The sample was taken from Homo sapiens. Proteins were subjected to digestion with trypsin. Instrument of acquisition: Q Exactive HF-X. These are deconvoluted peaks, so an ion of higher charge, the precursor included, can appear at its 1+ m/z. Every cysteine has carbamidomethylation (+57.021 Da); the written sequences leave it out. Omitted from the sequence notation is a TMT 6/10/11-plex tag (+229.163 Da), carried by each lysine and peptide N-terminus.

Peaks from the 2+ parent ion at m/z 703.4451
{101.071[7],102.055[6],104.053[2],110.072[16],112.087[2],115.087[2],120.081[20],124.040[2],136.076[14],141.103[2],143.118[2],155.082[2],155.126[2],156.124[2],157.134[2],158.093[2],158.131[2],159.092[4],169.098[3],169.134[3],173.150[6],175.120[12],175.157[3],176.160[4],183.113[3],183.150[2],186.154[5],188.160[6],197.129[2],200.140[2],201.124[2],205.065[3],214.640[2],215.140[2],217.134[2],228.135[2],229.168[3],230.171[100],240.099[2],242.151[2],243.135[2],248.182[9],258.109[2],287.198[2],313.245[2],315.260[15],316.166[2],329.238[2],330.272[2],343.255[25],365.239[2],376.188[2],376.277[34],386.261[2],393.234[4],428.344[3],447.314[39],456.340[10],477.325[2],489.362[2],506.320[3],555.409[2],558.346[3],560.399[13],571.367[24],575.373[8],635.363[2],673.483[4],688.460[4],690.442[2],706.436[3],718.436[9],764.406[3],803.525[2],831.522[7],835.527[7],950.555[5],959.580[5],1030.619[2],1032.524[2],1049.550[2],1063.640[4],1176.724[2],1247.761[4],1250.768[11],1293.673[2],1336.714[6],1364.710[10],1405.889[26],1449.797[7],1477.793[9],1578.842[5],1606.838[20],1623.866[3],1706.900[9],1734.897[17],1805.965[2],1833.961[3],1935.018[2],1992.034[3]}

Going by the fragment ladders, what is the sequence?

Neutral mass 1404.876 Da (precursor m/z 703.4451, 2+).

From the C-terminus, the y series, with water plus one proton (19.018) as its origin:
y1 376.277: +357.259 = K(+229.16)
y2 447.314: +71.037 = A
y3 575.373: +128.059 = Q
y4 688.460: +113.087 = L/I
y5 835.527: +147.067 = F
y6 950.555: +115.028 = D
y7 1063.640: +113.085 = L/I
Gap from the last y ion to MH+: 342.24 = L/I with the terminal +229.16

b ions read from the N-terminal end; the starting point is a proton (1.007):
b1 343.255: +342.248 = L/I with the terminal +229.16
b2 456.340: +113.085 = L/I
b3 571.367: +115.027 = D
b4 718.436: +147.069 = F
b5 831.522: +113.086 = L/I
b6 959.580: +128.058 = Q
b7 1030.619: +71.039 = A
Last b ion to whole peptide (MH+, less water): 357.25 = K(+229.16)

The peptide assignment is LIDFLQAK, for which the calculated mass is 1404.875 Da. Telling L from I takes more than these masses.

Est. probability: 0.99
Identified fragments: 101.07 Imm-Q, 120.08 Imm-F, 230.17 tag ion, 315.26 a1, 343.26 b1, 376.19 internal IDF, 376.28 y1, 428.34 a2, 447.31 y2, 456.34 b2, 558.35 y3-NH3, 571.37 b3, 575.37 y3, 688.46 y4, 690.44 a4, 718.44 b4, 803.53 a5, 831.52 b5, 835.53 y5, 950.56 y6, 959.58 b6, 1030.62 b7, 1063.64 y7, 1405.89 prec